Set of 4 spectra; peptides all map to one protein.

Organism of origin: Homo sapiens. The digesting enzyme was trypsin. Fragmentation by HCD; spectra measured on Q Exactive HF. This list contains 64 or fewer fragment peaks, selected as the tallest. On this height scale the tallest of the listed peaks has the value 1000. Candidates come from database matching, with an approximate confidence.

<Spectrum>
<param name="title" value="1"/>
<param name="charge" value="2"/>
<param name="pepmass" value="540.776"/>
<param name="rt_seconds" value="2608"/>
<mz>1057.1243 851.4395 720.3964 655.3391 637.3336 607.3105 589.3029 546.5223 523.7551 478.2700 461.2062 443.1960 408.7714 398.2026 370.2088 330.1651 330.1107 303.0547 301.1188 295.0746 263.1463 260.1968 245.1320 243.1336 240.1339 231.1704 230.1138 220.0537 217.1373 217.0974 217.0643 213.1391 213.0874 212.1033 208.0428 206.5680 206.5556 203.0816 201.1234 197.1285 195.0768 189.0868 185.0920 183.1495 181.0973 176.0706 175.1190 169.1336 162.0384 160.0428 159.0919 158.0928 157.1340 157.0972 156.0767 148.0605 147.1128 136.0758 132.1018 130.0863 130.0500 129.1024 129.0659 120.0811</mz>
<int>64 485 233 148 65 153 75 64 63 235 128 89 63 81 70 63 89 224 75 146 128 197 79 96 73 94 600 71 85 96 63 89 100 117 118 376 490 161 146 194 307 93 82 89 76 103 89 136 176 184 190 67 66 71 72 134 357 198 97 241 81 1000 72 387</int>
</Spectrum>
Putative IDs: {"TQMLESMIK": "99%"}
Assigned peaks:
m/z 129.1024: y1-18
m/z 130.0863: y1-17
m/z 147.1128: y1
m/z 212.1033: b2-18
m/z 213.0874: b2-17
m/z 230.1138: b2
m/z 260.1968: y2
m/z 330.1651: int. LES
m/z 461.2062: int. MLES
m/z 478.2700: y4
m/z 589.3029: y5-18
m/z 607.3105: y5
m/z 720.3964: y6
m/z 851.4395: y7

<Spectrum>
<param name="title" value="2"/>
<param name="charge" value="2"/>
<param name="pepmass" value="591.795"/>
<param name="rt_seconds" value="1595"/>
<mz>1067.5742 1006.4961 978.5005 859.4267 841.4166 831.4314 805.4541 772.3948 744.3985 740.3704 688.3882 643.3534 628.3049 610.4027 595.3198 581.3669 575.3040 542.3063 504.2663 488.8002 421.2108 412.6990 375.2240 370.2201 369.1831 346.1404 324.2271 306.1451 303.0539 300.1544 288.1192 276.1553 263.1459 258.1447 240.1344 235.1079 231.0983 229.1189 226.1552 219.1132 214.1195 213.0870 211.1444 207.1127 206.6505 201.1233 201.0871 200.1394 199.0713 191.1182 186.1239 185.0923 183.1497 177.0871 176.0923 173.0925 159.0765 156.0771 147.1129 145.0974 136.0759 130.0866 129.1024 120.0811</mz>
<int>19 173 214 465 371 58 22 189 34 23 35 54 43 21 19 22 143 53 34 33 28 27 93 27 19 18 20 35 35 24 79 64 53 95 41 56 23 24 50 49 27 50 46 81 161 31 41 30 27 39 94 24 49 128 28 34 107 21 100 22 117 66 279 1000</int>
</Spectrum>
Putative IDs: {"NVRTATESFAS": "99%"}
Assigned peaks:
m/z 120.0811: Imm-F
m/z 145.0974: int. TA-28
m/z 159.0765: y2-18
m/z 173.0925: int. TA
m/z 177.0871: y2
m/z 186.1239: a2
m/z 191.1182: int. FA-28
m/z 207.1127: int. SF-28
m/z 213.0870: int. TE-18
m/z 214.1195: b2
m/z 219.1132: int. FA
m/z 231.0983: int. TE
m/z 235.1079: int. SF
m/z 263.1459: b5-17^2
m/z 306.1451: y3-18
m/z 370.2201: b3
m/z 421.2108: b8-18^2
m/z 542.3063: b5
m/z 643.3534: b6
m/z 744.3985: a7
m/z 772.3948: b7
m/z 831.4314: a8
m/z 841.4166: b8-18
m/z 859.4267: b8
m/z 978.5005: a9
m/z 1006.4961: b9

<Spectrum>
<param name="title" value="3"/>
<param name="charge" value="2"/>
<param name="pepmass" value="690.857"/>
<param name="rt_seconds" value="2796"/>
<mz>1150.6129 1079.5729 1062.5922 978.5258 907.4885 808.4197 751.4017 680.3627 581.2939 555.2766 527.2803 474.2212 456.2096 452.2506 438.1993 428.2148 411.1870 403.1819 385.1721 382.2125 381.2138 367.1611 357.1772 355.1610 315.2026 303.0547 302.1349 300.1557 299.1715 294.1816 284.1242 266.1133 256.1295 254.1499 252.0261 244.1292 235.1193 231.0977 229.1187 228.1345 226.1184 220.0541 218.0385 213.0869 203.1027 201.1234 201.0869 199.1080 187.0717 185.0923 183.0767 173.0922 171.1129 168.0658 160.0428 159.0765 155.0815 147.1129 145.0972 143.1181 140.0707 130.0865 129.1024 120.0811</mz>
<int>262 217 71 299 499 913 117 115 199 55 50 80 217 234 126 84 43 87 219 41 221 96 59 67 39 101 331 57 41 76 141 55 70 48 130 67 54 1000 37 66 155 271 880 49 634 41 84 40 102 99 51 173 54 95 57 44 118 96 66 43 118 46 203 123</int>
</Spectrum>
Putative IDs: {"TEATAVGAVEASFK": "99%"}
Assigned peaks:
m/z 120.0811: Imm-F
m/z 129.1024: y1-18
m/z 130.0865: y1-17
m/z 143.1181: int. AV-28
m/z 145.0972: int. AT-28
m/z 147.1129: y1
m/z 155.0815: int. AT-18
m/z 159.0765: int. AS
m/z 171.1129: int. AV
m/z 173.0922: int. AT
m/z 183.0767: int. EA-18
m/z 201.0869: int. EA
m/z 201.1234: int. VE-28
m/z 203.1027: a2
m/z 213.0869: b2-18
m/z 226.1184: int. ATA-18
m/z 228.1345: int. AVG
m/z 229.1187: int. VE
m/z 231.0977: b2
m/z 244.1292: int. ATA
m/z 284.1242: b3-18
m/z 294.1816: y2
m/z 299.1715: int. AVGA
m/z 300.1557: int. AVE
m/z 302.1349: b3
m/z 357.1772: int. GAVE
m/z 381.2138: y3
m/z 385.1721: b4-18
m/z 403.1819: b4
m/z 452.2506: y4
m/z 456.2096: b5-18
m/z 474.2212: b5
m/z 555.2766: b6-18
m/z 581.2939: y5
m/z 680.3627: y6
m/z 751.4017: y7
m/z 808.4197: y8
m/z 907.4885: y9
m/z 978.5258: y10
m/z 1079.5729: y11
m/z 1150.6129: y12

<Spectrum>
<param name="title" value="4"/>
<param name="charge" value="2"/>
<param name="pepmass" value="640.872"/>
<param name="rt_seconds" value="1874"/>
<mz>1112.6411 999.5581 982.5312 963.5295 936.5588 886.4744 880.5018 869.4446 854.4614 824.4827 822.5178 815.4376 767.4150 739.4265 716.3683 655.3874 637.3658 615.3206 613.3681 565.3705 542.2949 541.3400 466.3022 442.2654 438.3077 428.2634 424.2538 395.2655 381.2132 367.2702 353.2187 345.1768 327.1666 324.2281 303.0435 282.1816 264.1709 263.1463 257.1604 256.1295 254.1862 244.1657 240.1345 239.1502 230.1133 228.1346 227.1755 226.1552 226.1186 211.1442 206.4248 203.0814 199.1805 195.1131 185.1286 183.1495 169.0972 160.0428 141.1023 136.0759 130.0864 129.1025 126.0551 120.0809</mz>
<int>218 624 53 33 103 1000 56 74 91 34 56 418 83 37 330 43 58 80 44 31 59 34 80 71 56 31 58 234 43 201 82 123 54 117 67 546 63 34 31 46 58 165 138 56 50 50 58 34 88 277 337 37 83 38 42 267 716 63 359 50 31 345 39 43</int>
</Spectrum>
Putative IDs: {"APIIAVTRNPQT": "99%"}
Assigned peaks:
m/z 141.1023: a2
m/z 169.0972: b2
m/z 183.1495: int. PI-28
m/z 185.1286: int. IA
m/z 199.1805: int. II-28
m/z 211.1442: int. PI
m/z 226.1186: int. PQ
m/z 227.1755: int. II
m/z 230.1133: y2-18
m/z 254.1862: a3
m/z 264.1709: b3-18
m/z 282.1816: b3
m/z 324.2281: int. PII
m/z 327.1666: y3-18
m/z 345.1768: y3
m/z 367.2702: a4
m/z 395.2655: b4
m/z 428.2634: int. AVTR
m/z 438.3077: a5
m/z 466.3022: b5
m/z 565.3705: b6
m/z 615.3206: y5
m/z 716.3683: y6
m/z 815.4376: y7
m/z 822.5178: b8
m/z 869.4446: y8-17
m/z 886.4744: y8
m/z 936.5588: b9
m/z 982.5312: y9-17
m/z 999.5581: y9
m/z 1112.6411: y10

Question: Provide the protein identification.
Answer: Pyruvate kinase PKM (PKM, P14618).

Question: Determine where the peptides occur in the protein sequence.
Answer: NVRTATESFAS (90-100), TQMLESMIK (328-336), TEATAVGAVEASFK (409-422), APIIAVTRNPQT (448-459).

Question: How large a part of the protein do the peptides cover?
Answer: 46 of 531 residues; coverage 9%.